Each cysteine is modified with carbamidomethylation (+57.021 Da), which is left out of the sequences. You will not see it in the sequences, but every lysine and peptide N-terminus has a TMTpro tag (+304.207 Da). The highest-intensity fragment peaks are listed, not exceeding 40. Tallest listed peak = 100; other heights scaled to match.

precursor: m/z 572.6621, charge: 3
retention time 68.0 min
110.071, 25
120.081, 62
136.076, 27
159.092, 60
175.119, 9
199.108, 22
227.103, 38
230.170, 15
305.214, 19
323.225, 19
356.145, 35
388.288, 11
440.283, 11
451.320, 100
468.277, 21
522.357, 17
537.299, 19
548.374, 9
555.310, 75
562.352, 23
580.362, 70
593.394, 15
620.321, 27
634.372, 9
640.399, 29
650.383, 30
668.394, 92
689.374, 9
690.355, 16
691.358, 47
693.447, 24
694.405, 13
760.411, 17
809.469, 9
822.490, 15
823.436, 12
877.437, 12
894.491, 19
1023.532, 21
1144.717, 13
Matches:
* YSIPEELEK (almost certain, 99%)
Molecular formula: C66[13C]14H128N12[15N]4O24
Monoisotopic mass: 1714.9638 Da
Mass error: +0.4 ppm
Intensity explained: 62%
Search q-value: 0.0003
From protein: RCG49295, isoform CRA_m (rCG_49295, A6J396)
Location: 30-38
Species: Rattus norvegicus
Observed mass: 1714.964 Da
Order not shown by the fragments: P4-E5
Labelled peaks: imm Y (136.076), int(PE-CO) (199.108), int(PE) (227.103), cleaved tag (305.214), int(PEE) (356.145), a(1)+ (440.283), y(1)+ (451.320), b(1)+ (468.277), b(2)-H2O+ (537.299), b(2)+ (555.310), y(2)-H2O+ (562.352), y(2)+ (580.362), a(3)+ (640.399), b(3)-H2O+ (650.383), b(3)+ (668.394), y(3)+ (693.447), y(4)+ (822.490), b(5)+ (894.491), b(6)+ (1023.532)

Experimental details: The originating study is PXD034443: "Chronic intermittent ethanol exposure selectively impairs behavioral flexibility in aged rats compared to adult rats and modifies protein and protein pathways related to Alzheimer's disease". The specimen is from Rattus norvegicus. The sample: material: hippocampus; time: young adult (8 weeks old at start); tmt mix: ethanol gavage and water gavage rats; fraction: 21. Digest: trypsin. Run on Q Exactive HF.